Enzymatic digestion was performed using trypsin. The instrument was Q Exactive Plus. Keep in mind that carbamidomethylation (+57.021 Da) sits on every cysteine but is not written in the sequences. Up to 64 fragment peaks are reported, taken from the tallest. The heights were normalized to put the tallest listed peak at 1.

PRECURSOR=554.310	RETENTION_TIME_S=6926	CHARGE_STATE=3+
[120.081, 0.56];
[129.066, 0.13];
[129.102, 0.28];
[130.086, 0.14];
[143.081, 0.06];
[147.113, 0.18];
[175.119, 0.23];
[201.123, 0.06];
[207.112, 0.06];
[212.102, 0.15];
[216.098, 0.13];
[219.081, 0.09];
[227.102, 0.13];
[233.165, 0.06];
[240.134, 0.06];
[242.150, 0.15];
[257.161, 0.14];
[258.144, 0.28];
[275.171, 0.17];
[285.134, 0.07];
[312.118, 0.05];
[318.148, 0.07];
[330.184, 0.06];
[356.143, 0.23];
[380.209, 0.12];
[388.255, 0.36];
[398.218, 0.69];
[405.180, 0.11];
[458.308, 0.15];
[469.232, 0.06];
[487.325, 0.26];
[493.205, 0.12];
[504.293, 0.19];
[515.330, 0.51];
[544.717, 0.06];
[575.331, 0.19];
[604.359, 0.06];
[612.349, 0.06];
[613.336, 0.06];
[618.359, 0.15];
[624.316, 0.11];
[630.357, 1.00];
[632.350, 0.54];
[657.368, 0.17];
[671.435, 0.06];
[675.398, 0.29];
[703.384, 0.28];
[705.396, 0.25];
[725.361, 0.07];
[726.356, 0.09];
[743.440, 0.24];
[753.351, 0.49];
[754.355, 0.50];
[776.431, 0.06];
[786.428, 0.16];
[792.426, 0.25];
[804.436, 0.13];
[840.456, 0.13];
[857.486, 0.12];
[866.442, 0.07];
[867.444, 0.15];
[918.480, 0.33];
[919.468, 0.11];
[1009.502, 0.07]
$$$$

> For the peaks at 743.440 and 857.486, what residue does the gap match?
The match is asparagine (N): gap 114.046, residue mass 114.043.

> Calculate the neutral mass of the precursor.
Taking the proton mass 1.00728 off the m/z and then multiplying by 3 gives 1659.908 Da.

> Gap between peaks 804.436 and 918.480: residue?
Observed 114.044, residue mass 114.043, matched to asparagine (N).

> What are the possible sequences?
RFSLAGATNLN(deam)GGLLR
Confidence in the match: 99%
Other contenders: n/a

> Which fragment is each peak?
| m/z | ion |
|---|---|
| 175.119 | y1 |
| 458.308 | y4 |
| 515.330 | y5 |
| 630.357 | y6 |
| 743.440 | y7 |
| 857.486 | y8 |
| 504.293 | b4 |
| 575.331 | b5 |
| 632.350 | b6 |
| 703.384 | b7 |
| 804.436 | b8 |
| 918.480 | b9 |
| 613.336 | y6-NH3 |
| 840.456 | y8-NH3 |
| 786.428 | b8-H2O |
| 604.359 | a6 |
| 675.398 | a7 |
| 242.150 | int LAG |
| 120.081 | Imm-F |

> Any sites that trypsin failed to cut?
n = 1; after R1.

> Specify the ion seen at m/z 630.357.
The identity of the m/z 630.357 peak is y6: the last 6 residues (NGGLLR), charge 1+.

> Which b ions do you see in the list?
b4, b5, b6, b7, b8 and b9.